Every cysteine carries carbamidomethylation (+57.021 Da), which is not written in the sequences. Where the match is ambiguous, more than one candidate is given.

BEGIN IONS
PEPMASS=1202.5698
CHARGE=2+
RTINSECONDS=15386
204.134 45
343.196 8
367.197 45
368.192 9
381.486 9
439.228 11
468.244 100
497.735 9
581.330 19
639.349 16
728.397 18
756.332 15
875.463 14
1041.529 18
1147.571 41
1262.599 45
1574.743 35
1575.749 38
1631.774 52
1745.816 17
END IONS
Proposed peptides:
  GVVSMANNGPNTN[Deamidated]GSQFFITYGK [firm]
Chemical formula: C105H158N28O35S
Theoretical neutral mass: 2403.1165 Da
Bond coverage: 12 of 22
Residues whose order the peaks leave open: G1-S4, M5-N7, P10-T12, G14-Q16, G22-K23
Ions assigned: 204.134 y2, 367.197 y3, 468.244 y4, 581.330 y5, 728.397 y6, 875.463 y7, 1147.571 y10, 1262.599 y11, 1574.743 y14, 1631.774 y15, 1745.816 y16, 343.196 b4, 756.332 b8-NH3, 1575.749 y14 isotope

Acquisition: The analysed material came from Homo sapiens. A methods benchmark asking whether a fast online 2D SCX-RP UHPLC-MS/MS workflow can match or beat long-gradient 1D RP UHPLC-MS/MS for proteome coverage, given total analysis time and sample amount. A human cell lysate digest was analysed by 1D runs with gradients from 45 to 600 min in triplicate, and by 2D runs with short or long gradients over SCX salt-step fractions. Conditions of this sample: material: cell lysate tryptic digest; method: 1D RP UHPLC-MS/MS, 480 min gradient. The protein sample was treated with trypsin for digestion. Dissociation method: HCD.